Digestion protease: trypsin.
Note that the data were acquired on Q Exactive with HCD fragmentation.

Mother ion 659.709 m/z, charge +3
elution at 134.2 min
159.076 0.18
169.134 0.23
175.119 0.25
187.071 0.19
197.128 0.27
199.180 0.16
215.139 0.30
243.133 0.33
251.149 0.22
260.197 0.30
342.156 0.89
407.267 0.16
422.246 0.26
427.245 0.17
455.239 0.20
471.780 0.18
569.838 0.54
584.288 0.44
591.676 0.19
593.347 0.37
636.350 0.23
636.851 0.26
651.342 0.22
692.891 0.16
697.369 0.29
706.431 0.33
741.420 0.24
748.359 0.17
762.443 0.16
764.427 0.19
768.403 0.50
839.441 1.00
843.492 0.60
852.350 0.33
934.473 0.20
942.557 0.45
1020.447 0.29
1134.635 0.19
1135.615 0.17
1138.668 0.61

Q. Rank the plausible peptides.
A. {"FGHIELAAPVVHIWFLK": "99%"}

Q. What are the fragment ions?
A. 169.134 [internal-PV-CO], 197.128 [internal-PV], 215.139 [internal-IE-CO], 243.133 [internal-IE], 251.149 [internal-HI], 260.197 [y2], 342.156 [b3], 407.267 [y3], 422.246 [y6^2+], 427.245 [a4], 455.239 [b4], 471.780 [y7^2+], 569.838 [y9^2+], 584.288 [b5], 591.676 [y15^3+], 593.347 [y4], 636.350 [b12^2+], 636.851 [b12^2+ M+1], 692.891 [b13^2+], 697.369 [b6], 706.431 [y5], 768.403 [b7], 839.441 [b8], 843.492 [y6], 942.557 [y7], 1134.635 [b11], 1138.668 [y9]